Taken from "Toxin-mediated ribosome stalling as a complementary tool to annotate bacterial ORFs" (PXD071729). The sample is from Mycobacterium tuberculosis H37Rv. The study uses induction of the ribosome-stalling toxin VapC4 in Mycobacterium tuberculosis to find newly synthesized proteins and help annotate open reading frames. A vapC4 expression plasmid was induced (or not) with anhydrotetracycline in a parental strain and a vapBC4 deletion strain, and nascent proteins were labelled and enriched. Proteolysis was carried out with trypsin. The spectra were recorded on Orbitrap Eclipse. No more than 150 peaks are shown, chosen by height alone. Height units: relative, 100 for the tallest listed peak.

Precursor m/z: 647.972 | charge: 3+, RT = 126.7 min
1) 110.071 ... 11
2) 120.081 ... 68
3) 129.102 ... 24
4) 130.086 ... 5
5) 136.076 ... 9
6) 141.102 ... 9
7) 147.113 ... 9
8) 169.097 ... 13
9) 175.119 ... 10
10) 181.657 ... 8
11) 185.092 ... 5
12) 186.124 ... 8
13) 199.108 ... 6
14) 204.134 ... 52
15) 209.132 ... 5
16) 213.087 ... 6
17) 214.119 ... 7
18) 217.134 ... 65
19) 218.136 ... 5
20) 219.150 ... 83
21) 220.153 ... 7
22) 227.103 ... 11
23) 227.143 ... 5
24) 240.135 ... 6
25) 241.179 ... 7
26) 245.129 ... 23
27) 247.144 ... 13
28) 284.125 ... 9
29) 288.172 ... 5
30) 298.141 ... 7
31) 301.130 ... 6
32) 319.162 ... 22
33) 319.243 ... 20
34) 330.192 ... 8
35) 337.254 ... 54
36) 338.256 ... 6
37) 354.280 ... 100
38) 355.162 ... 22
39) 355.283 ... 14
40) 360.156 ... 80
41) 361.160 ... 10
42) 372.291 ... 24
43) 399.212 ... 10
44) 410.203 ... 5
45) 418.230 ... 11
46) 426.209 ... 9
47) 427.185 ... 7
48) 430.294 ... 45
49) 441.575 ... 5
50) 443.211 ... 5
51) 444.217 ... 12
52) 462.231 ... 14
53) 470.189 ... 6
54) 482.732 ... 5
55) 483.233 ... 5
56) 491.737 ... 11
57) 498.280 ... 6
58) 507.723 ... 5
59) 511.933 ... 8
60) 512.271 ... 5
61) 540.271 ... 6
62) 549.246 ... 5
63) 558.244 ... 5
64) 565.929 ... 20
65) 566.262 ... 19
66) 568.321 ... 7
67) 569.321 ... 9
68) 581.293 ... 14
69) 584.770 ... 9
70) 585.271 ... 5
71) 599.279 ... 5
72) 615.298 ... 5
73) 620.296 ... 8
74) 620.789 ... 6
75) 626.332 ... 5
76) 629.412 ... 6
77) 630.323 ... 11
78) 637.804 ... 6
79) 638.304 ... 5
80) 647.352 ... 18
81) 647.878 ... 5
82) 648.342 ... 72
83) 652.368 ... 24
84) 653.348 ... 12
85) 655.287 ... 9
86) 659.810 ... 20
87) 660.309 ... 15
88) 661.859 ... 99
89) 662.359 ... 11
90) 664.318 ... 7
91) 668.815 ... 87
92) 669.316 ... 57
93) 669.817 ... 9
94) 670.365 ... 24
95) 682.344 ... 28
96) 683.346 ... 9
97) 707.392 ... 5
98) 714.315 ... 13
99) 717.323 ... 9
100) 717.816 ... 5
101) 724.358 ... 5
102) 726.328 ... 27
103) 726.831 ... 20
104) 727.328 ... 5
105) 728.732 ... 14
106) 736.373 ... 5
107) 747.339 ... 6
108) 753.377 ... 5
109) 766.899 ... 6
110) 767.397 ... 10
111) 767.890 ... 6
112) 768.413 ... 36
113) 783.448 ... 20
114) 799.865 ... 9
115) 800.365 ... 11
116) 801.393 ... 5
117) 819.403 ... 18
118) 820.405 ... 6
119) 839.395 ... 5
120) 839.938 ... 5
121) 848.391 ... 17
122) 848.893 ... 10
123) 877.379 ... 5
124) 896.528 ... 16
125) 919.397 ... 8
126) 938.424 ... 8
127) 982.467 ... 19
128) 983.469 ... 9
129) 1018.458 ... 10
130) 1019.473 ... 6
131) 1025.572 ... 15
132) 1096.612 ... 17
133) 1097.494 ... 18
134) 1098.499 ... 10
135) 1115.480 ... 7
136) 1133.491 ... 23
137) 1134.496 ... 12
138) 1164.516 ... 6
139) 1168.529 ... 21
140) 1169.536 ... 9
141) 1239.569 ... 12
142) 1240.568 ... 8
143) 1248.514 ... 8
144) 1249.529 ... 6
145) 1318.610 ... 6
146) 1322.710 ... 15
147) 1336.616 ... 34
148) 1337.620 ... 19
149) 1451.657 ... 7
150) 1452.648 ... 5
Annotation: y1 +K (147.11), y2 +G (204.13), y3 +D (319.16), y4 +V (418.23), y5 +Y (581.29), y6 +T (682.34), y7 +H (819.40), y7++ (410.20), y8 +Y (982.47), y8++ (491.74), y9 +D (1097.49), y9++ (549.25), y10 +A (1168.53), y10++ (584.77), y11 +A (1239.57), y11++ (620.30), y12 +P (1336.62), y12++ (668.82), y13 +D (1451.66), y13++ (726.33), y14++ +F (799.87), y15++ +P (848.39), y15+++ (565.93), b2 +FV (247.14), y1-H2O (129.10), y1-NH3 (130.09), y2-H2O (186.12), y7-H2O (801.39), y8-H2O++ (482.73), y12-H2O (1318.61), y12-H2O++ (659.81), y13-H2O++ (717.32), y13-NH3++ (717.82), a2 (219.15), int. PAA (240.14), int. DPA (284.13), int. DPAA (355.16), int. PFD (360.16), int. PAADYH (655.29), imm. H (110.07), imm. F (120.08), imm. Y (136.08), a2 13C (220.15), int. PFD 13C (361.16), y8-H2O++ 13C (483.23), y15+++ 13C (566.26), y10++ 13C (585.27), y12-H2O++ 13C (660.31), y12++ 13C (669.32), y12++ 13C2 (669.82), y6 13C (683.35), y13++ 13C (726.83), y13++ 13C2 (727.33), y14++ 13C (800.37), y7 13C (820.41), y15++ 13C (848.89), y8 13C (983.47), y9 13C (1098.50), y10 13C (1169.54), y11 13C (1240.57), y12 13C (1337.62), y13 13C (1452.65)
Peptide candidates:
1. FVPFDPAADYHTYVDGK [high, 99%]
Mods: none; Molecular formula: C92H124N20O27; Calculated monoisotopic mass: 1940.8945 Da; Explained intensity: 48%; Cleavages seen: 15 of 16; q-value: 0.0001; Species: Mycobacterium tuberculosis; Observed mass: 1940.894 Da; Stretches of unproven order: F1-V2